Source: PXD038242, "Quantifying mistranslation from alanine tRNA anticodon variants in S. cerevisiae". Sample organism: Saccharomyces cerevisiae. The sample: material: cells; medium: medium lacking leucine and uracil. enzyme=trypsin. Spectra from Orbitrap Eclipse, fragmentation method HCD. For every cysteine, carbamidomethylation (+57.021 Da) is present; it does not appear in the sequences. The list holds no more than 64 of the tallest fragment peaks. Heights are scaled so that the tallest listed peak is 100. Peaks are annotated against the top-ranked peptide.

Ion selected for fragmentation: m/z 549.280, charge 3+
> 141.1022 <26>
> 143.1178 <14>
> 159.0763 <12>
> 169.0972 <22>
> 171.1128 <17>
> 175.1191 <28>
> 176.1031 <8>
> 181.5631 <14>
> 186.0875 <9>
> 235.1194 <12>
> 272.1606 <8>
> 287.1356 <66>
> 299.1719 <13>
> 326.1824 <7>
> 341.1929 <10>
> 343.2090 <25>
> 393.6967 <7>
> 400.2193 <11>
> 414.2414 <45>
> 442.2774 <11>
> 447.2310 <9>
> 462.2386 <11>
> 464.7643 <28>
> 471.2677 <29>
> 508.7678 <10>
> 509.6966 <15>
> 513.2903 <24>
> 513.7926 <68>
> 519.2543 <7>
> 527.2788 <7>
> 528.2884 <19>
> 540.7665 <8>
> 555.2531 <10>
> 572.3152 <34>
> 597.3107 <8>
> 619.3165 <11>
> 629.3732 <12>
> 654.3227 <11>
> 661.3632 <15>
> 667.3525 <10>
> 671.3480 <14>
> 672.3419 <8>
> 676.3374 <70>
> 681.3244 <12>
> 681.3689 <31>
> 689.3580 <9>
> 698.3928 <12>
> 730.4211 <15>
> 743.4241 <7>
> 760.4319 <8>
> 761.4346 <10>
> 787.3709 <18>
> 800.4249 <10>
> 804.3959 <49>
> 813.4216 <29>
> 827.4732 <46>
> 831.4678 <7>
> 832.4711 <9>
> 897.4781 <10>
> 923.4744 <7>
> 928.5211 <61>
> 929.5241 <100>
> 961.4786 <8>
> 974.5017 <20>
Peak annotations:
143.1178	immonium K(ac)
175.1191	y1
287.1356	int(ASQ)
393.6967	y8-H2O++
447.2310	y4
528.2884	y10-H2O++
555.2531	b6-H2O
619.3165	y6
654.3227	b7-H2O
676.3374	y7
787.3709	y8-NH3
804.3959	y8
974.5017	y9
Proposed peptide: QAASQSVK(ac)QGATNASR
Estimated probability: 90%
Competing matches: none close
Modifications: acetylation on K8
Elemental formula: C65H112N24O26
Explained intensity: 26%
Backbone bonds with an ion: 6 of 15
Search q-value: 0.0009
From protein: Mitochondrial import inner membrane translocase subunit TIM16 (PAM16, P42949)
Location: 27-42
Protein's organism: Saccharomyces cerevisiae
Measured neutral mass: 1644.818 Da